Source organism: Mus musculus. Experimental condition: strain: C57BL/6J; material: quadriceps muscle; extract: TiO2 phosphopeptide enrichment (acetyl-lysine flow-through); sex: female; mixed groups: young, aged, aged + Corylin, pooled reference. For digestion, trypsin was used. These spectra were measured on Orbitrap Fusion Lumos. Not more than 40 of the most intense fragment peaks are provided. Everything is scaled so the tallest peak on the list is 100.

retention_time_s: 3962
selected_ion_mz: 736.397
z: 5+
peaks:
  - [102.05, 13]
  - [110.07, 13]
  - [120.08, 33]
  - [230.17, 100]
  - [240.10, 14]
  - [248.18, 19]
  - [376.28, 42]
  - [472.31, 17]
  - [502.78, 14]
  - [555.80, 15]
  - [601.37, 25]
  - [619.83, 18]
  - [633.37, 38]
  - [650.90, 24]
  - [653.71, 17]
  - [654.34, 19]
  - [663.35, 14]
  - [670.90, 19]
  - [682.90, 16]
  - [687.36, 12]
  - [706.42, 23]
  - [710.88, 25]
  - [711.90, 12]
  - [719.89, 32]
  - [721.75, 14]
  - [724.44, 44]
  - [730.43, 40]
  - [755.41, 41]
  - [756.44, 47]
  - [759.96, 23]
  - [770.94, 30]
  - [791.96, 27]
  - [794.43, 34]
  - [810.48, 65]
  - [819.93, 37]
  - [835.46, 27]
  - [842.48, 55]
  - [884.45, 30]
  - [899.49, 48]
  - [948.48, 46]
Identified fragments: [(376.28, "y1"), (794.43, "y5"), (633.37, "y7 2+"), (682.90, "y8 2+"), (756.44, "y9 2+"), (791.96, "y10 2+"), (842.48, "y11 2+"), (555.80, "b5 2+"), (619.83, "b6 2+"), (663.35, "b7 2+"), (719.89, "b8 2+"), (755.41, "b9 2+"), (819.93, "b10 2+"), (884.45, "b11 2+"), (948.48, "b12 2+"), (730.43, "y5-CH4SO"), (601.37, "y7-CH4SO 2+"), (650.90, "y8-CH4SO 2+"), (724.44, "y9-CH4SO 2+"), (759.96, "y10-CH4SO 2+"), (810.48, "y11-CH4SO 2+"), (654.34, "b7-H2O 2+"), (670.90, "b8-H3PO4 2+"), (710.88, "b8-H2O 2+"), (706.42, "b9-H3PO4 2+"), (770.94, "b10-H3PO4 2+"), (835.46, "b11-H3PO4 2+"), (899.49, "b12-H3PO4 2+"), (472.31, "internal NK(tmt)"), (102.05, "E immonium"), (120.08, "F immonium"), (230.17, "cleaved tag")]
Candidate: (tmt)-LS(ph)QDK(tmt)QSLAEEQVTAFVNK(tmt)PSM(ox)SK(tmt)
Probability: 98%
Other contenders: none close
Modified residues: a TMT 6/10/11-plex tag on the N-terminus, phosphorylation on S2, a TMT 6/10/11-plex tag on K5, a TMT 6/10/11-plex tag on K19, oxidation on M22 and a TMT 6/10/11-plex tag on K24
Elemental formula: C146[13C]16H270N35[15N]4O52PS
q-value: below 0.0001